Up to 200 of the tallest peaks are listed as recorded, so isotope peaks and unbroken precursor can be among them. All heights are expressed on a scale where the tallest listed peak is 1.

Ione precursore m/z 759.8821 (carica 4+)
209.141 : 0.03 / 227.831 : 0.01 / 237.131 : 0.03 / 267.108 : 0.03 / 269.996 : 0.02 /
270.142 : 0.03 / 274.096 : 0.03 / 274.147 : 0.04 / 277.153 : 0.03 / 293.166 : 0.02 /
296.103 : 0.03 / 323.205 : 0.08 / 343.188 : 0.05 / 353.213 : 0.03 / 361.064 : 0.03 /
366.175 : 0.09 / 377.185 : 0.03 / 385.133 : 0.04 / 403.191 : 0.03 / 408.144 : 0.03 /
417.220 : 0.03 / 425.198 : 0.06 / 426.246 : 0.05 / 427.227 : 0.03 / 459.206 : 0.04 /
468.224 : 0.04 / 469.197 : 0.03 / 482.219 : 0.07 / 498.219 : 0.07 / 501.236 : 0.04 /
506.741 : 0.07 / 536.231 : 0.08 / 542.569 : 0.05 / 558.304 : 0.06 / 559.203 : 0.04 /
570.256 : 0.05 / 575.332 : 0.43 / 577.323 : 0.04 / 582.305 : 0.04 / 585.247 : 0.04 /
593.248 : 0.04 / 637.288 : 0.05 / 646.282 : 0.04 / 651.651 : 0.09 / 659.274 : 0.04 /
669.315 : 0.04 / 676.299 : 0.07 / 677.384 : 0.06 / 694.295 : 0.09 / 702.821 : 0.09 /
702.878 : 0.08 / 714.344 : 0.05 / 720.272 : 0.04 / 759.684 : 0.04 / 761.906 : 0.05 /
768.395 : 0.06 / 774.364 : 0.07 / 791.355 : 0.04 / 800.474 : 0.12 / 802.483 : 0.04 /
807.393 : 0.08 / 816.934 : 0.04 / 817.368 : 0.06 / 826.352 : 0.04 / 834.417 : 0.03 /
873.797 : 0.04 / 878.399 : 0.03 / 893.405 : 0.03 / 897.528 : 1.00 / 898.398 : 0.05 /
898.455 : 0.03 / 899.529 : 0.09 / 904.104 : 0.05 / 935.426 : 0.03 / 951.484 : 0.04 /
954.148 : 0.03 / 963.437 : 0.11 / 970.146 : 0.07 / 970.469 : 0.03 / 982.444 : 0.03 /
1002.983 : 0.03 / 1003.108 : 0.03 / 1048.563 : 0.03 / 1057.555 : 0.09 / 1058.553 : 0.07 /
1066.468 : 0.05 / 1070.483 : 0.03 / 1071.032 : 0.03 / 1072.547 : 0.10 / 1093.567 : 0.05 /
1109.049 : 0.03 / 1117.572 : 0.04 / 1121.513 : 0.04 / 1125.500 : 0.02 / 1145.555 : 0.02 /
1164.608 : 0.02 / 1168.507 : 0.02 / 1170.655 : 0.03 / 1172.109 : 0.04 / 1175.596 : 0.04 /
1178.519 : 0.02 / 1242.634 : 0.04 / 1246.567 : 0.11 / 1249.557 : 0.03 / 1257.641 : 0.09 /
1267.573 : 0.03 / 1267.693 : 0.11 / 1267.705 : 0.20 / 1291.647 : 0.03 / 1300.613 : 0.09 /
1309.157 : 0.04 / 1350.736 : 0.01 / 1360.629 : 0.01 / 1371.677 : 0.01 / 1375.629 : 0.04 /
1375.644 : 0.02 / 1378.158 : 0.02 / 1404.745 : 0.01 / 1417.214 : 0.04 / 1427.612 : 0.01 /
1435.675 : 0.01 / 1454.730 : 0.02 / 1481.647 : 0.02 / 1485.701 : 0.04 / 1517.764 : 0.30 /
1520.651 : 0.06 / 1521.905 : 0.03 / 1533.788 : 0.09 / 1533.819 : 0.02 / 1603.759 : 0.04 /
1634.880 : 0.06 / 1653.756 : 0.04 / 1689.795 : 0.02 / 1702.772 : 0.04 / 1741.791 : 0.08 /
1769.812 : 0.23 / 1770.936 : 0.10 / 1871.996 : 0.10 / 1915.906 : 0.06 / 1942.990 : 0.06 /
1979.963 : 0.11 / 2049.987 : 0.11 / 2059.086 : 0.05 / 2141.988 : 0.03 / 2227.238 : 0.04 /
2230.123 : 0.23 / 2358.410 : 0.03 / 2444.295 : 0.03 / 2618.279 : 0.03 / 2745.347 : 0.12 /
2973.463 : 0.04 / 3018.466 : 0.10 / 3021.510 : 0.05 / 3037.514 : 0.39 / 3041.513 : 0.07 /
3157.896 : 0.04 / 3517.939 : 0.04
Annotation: EH internal (267.108), PPK internal (323.205), HVE internal (366.175), b3-H2O (403.191), PLC(+57.02)P internal (468.224), b9-H2O(2+) (482.219), b4 (536.231), y5-NH3 (558.304), y5 (575.332), y10-NH3(2+) (577.323), b5 (593.248), b6-H2O (676.299), b6 (694.295), b13(2+) (702.821), y12(2+) (702.878), y7 (800.474), b7 (807.393), y14(2+) (816.934), y23(3+) (834.417), y8 (897.528), b9-H2O (963.437), y26(3+) (970.146), y9 (1057.555), y9+i (1058.553), b19(2+) (1070.483), y10 (1170.655), y21(2+) (1172.109), y23-NH3(2+) (1242.634), b12-H2O (1249.557), b12 (1267.573), y11 (1267.693), y12 (1404.745), b14-H2O (1485.701), y13 (1533.788), b16 (1769.812), b18 (1979.963), y20 (2230.123), y25 (2745.347)
Top hit: KYEDGTISSNATHVEHPLC(+57.02)PPKPGFVR
Estimated probability: 0.99
PTMs: carbamidomethylation on C19
Elemental formula: C134H206N38O41S
Calculated mass: 3035.4923 Da
Intensity explained: 41%
Bonds covered: 16 of 26
Taxon: Mus musculus
Precursor neutral mass: 3035.499 Da
Residues the ladder does not order: E3-D4, S8-T12, P21-K22, P23-R27

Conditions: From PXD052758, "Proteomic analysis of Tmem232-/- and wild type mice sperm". Derived from Mus musculus. Experimental condition: material: sperm from caudal epididymis; time: 8 weeks old; multiplexed genotypes: Tmem232 knockout and wild type. The protein sample was treated with trypsin for digestion. The instrument in this experiment was timsTOF Pro. The software merged each recognised isotope cluster into one peak at charge 1.